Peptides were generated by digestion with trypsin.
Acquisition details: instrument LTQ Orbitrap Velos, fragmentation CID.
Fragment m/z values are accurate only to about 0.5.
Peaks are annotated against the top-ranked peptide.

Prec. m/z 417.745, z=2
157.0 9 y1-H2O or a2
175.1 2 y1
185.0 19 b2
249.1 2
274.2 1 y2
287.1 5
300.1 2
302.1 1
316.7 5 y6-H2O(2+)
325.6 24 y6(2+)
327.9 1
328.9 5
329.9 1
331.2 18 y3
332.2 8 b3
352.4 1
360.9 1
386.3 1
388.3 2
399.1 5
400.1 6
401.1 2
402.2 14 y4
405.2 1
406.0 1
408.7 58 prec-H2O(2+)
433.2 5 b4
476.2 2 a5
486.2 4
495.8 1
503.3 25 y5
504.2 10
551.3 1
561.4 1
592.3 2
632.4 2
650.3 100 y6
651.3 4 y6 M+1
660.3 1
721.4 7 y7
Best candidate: LAFTAGVR
Est. probability: 0.99
Modifications: none
Formula: C38H63N11O10
Bond coverage: 7 of 7
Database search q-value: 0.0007
Measured neutral mass: 833.475 Da